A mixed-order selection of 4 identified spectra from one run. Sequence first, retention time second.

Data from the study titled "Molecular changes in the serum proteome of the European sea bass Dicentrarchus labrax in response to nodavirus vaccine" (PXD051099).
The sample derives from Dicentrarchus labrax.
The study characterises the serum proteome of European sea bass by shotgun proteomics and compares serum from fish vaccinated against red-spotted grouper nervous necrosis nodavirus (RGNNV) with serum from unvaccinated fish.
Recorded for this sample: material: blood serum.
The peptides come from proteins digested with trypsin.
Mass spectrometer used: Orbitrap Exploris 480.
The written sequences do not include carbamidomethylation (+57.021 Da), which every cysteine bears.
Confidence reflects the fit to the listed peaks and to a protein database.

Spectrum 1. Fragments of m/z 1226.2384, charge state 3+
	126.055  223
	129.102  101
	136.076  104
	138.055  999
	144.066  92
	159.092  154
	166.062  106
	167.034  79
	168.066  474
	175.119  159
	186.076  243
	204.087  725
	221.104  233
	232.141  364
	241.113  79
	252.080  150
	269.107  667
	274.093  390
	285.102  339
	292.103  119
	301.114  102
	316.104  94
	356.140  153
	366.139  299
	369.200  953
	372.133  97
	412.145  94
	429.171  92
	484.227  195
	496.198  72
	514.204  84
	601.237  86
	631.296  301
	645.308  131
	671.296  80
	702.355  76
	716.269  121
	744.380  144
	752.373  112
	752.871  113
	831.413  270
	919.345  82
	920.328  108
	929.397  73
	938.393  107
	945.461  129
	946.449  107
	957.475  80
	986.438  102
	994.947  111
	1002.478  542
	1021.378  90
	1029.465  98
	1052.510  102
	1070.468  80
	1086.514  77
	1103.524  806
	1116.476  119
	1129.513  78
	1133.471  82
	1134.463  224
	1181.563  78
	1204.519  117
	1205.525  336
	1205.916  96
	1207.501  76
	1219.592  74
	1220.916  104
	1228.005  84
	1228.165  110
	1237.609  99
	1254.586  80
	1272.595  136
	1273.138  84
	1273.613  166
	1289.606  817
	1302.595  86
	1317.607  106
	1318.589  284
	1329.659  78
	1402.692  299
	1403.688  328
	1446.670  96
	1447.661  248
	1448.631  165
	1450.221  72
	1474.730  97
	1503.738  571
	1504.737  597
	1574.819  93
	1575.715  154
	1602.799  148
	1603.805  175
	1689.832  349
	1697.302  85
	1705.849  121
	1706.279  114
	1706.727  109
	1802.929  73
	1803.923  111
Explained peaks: y1 175.119 | y2 232.141 | y3 369.200 | y4 484.227 | y5 631.296 | y6 744.380 | y7 831.413 | y8 945.461 | y9 1002.478 | y10 1103.524 | y11 1289.606 | y11++ 645.308 | y12 1402.692 | y13 1503.738 | y13++ 752.373 | y14 1602.799 | y15 1689.832 | y16 1802.929 | b2 269.107 | b3 356.140 | b5 514.204 | b6 601.237 | b9 919.345 | b11 1133.471 | b12 1204.519 | b13 1317.607 | y17-NH3++ 957.475 | b5-H2O 496.198 | b18-NH3++ 929.397 | b22-NH3++ 1129.513 | a2 241.113 | QGD internal 301.114 | QGDQ internal 429.171 | immonium W 159.092 | y13++ 13C 752.871 | y12 13C 1403.688 | y13 13C 1504.737 | y14 13C 1603.805 | y16 13C 1803.923
Rank 1: MHSSASNGM(ox)TLALEQGDQLSVTLWTGNSIFDHGR, high
Recorded at 98.3 min

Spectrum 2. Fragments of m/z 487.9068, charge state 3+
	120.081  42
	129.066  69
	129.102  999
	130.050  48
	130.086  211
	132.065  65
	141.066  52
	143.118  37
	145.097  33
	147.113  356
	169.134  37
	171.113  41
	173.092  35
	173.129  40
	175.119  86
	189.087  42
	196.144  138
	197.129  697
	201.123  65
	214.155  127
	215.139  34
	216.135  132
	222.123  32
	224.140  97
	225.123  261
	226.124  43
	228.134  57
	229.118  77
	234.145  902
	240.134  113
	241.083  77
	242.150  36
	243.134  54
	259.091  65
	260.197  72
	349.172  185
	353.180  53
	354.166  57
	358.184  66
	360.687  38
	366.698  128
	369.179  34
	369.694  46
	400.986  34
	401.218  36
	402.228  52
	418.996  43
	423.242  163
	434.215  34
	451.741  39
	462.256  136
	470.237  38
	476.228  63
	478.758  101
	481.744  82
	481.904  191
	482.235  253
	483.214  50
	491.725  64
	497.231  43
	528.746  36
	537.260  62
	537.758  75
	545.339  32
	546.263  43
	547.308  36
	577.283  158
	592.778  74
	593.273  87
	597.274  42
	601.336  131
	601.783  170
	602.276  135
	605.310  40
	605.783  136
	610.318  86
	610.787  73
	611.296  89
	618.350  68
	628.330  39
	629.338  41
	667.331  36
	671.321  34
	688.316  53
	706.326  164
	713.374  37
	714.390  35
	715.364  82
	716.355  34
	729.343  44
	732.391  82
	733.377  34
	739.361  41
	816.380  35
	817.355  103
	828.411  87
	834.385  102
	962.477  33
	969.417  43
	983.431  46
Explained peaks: y1 147.113 | y2 234.145 | y3 349.172 | y4 462.256 | y5 577.283 | y6 706.326 | y7 834.385 | y8 962.477 | y8++ 481.744 | y9++ 546.263 | y10++ 610.787 | y11++ 667.331 | b2 242.150 | b5 628.330 | y1-H2O 129.102 | y1-NH3 130.086 | y2-H2O 216.135 | y6-H2O 688.316 | y7-H2O 816.380 | y7-NH3 817.355 | y9-H2O++ 537.260 | y10-H2O++ 601.783 | y10-NH3++ 602.276 | b2-H2O 224.140 | b2-NH3 225.123 | b3-H2O 353.180 | b3-NH3 354.166 | b4-NH3 483.214 | b5-H2O 610.318 | b6-NH3 739.361 | b6-H2O++ 369.694 | b7-H2O++ 434.215 | b8-NH3 983.431 | b8-H2O++ 491.725 | b10-H2O++ 605.783 | a2 214.155 | prec-H2O+++ 481.904 | prec-NH3+++ 482.235 | DL-CO internal 201.123 | LE-CO internal 215.139 | DL internal 229.118 | EE-H2O internal 241.083 | LE internal 243.134 | EE internal 259.091 | y9-H2O++ 13C 537.758
Rank 1: QLEEKQEDLN(deam)SK, high
Recorded at 18.8 min

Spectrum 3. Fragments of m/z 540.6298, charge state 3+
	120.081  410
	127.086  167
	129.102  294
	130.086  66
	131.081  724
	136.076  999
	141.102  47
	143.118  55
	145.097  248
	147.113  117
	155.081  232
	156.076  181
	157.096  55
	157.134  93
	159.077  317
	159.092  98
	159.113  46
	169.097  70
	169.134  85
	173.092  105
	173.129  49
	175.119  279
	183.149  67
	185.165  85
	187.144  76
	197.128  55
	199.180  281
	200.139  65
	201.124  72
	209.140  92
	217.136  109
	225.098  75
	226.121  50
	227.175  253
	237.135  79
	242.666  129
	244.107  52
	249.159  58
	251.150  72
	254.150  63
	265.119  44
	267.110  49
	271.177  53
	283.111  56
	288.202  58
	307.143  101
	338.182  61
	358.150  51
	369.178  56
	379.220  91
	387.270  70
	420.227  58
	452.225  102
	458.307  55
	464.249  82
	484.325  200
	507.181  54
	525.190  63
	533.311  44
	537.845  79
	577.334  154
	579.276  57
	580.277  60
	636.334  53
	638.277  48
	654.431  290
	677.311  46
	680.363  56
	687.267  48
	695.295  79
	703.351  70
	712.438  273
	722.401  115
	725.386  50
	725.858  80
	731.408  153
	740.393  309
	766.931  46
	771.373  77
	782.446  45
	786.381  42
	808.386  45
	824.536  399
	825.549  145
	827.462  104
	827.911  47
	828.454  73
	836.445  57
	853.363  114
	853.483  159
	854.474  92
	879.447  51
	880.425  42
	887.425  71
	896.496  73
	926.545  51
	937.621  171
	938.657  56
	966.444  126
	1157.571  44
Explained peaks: y1 175.119 | y2 288.202 | y3 387.270 | y4 484.325 | y4++ 242.666 | y5++ 271.177 | y6 654.431 | y8 824.536 | y9 937.621 | y10++ 537.845 | y13++ 731.408 | y14++ 766.931 | b2 159.077 | b8 853.363 | y13-H2O++ 722.401 | a2 131.081 | GPV internal 254.150
Rank 1: SAEEQ(deam)HLGILGPVLR, fairly high
Recorded at 63.4 min

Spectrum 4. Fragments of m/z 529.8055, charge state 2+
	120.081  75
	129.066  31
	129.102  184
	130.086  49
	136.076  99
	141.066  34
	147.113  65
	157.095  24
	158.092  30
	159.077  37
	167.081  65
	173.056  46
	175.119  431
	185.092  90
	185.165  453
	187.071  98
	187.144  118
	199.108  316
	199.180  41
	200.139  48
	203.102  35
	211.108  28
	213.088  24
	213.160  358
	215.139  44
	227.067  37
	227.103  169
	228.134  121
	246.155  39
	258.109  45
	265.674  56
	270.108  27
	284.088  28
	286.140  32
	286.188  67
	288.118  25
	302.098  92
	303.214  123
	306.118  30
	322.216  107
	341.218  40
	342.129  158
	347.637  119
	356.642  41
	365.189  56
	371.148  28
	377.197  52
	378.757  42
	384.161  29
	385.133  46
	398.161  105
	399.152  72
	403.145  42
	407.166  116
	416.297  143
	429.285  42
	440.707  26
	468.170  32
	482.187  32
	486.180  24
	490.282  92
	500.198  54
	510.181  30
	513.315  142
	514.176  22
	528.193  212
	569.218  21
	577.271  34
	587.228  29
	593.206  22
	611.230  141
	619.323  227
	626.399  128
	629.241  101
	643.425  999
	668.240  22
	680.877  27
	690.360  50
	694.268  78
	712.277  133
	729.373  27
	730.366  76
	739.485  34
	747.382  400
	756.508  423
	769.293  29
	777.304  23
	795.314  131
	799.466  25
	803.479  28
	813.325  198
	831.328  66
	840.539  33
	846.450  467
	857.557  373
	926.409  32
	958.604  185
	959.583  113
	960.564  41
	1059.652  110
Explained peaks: y1 175.119 | y2 246.155 | y3 377.197 | y4 490.282 | y5 619.323 | y6 747.382 | y7 846.450 | b2 213.160 | y1-NH3 158.092 | a2 185.165 | LVQ internal 341.218
Rank 1: VLVQQ(deam)LMAR, high
Recorded at 57.2 min